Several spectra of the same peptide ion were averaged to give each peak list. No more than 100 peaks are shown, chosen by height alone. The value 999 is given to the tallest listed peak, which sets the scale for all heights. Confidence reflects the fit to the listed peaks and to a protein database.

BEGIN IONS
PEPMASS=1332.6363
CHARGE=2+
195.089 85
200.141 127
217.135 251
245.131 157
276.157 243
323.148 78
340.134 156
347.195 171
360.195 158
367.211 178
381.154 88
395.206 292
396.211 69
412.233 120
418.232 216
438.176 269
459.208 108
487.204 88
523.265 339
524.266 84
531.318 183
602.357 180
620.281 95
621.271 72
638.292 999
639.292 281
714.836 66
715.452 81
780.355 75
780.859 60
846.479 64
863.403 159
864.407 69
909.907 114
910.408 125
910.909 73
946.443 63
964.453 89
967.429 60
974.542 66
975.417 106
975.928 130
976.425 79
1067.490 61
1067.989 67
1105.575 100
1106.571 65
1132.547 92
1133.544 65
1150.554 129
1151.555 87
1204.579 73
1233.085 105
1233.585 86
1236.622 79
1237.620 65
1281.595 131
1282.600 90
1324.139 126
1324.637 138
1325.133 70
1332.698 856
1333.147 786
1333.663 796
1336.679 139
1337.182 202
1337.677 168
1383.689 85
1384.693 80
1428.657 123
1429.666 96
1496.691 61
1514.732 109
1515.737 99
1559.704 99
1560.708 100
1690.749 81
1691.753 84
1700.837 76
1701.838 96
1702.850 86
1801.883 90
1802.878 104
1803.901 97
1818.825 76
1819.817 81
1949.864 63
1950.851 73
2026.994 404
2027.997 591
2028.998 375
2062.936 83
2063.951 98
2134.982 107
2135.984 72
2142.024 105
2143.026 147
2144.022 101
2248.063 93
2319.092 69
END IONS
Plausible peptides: {"SIGHQDPGATSVMFMMQMLALAAKE": "firm"}
Modified residues: none
Calculated monoisotopic mass: 2663.2580 Da
Bond coverage: 17 of 24
Organism: Escherichia coli
Peak assignments:
y2	276.16
y3	347.20
y4	418.23
y5	531.32
y6	602.36
y8	846.48
y9	974.54
y10	1105.58
y11	1236.62
y12	1383.69
y13	1514.73
y15	1700.84
y16	1801.88
y19	2026.99
y20	2142.02
b4	395.21
b5	523.27
b6	638.29
b9	863.40
b10	964.45
b12	1150.55
b13	1281.60
b14	1428.66
b14++	714.84
b15	1559.70
b15++	780.36
b16	1690.75
b17++	909.91
b18	1949.86
b19	2062.94
b20++	1067.49
b6-H2O	620.28
b6-NH3	621.27
b10-H2O	946.44
b12-H2O	1132.55
a4	367.21
p-NH3++	1324.14
internal GH	195.09
internal AK	200.14
internal ML-CO	217.14
internal ML	245.13
internal GHQ	323.15
internal HQD	381.15
internal GHQD	438.18
b4 isotope	396.21
b5 isotope	524.27
b6 isotope	639.29
b15++ isotope	780.86
b9 isotope	864.41
b17++ isotope	910.41
b17++ 2nd isotope	910.91
b20++ isotope	1067.99
y10 isotope	1106.57
b12-H2O isotope	1133.54
b12 isotope	1151.56
y11 isotope	1237.62
b13 isotope	1282.60
p-NH3++ isotope	1324.64
p-NH3++ 2nd isotope	1325.13
y12 isotope	1384.69
b14 isotope	1429.67
y13 isotope	1515.74
b15 isotope	1560.71
b16 isotope	1691.75
y15 isotope	1701.84
y15 2nd isotope	1702.85
y16 isotope	1802.88
y16 2nd isotope	1803.90
b18 isotope	1950.85
y19 isotope	2028.00
y19 2nd isotope	2029.00
b19 isotope	2063.95
y20 isotope	2143.03
y20 2nd isotope	2144.02

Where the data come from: In terms of species, the sample is from Escherichia coli. MS/MS fragmentation: HCD.